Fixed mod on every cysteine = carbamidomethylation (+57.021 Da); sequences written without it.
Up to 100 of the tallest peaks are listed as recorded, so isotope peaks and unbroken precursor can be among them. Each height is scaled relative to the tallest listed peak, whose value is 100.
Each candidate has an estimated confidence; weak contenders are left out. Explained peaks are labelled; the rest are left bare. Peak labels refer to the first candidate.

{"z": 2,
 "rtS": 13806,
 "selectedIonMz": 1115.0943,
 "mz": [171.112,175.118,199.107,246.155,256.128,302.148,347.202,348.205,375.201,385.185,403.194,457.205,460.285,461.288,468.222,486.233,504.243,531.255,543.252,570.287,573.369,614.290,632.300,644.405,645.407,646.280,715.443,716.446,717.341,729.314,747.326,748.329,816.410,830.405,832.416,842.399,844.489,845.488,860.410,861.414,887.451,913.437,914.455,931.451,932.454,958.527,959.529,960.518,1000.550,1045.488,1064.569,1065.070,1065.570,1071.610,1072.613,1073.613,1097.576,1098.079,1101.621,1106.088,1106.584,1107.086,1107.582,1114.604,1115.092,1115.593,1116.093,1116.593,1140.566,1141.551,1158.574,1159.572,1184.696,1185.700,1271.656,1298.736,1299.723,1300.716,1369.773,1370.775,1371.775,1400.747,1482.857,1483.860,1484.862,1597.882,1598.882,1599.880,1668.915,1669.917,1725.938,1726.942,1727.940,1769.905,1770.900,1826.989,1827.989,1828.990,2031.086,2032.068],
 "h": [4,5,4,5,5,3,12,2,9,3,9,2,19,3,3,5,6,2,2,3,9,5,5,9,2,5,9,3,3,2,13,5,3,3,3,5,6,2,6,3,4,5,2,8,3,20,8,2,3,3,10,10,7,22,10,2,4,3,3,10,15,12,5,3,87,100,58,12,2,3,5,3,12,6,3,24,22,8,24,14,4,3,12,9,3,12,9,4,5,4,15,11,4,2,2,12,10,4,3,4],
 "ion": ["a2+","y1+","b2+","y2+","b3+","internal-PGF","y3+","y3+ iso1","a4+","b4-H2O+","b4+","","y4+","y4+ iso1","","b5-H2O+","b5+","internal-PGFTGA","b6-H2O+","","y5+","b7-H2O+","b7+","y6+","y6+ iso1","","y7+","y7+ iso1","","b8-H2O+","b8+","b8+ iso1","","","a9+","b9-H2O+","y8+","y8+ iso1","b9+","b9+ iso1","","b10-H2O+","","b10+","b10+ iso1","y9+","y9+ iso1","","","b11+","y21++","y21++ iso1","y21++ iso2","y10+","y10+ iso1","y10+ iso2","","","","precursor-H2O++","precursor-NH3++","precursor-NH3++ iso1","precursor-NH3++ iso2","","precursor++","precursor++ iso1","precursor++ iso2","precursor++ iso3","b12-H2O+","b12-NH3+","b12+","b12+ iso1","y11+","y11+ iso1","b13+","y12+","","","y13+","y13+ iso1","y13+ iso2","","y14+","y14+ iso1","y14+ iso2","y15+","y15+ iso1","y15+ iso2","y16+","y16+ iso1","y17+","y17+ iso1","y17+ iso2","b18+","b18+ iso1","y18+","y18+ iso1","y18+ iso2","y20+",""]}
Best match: TPGFTGADLANLLNEAAILTAR
Match probability: 0.99
Modified residues: none; Elemental formula: C98H161N27O32; Mass error: -2.7 ppm; Order not shown by the fragments: none

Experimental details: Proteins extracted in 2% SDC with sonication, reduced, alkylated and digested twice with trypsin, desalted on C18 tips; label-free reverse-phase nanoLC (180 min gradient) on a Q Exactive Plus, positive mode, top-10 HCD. Sample conditions: organism: Synechococcus; treatment: cyanophage infection. The proteins had been digested by trypsin. Peptides were fragmented with HCD.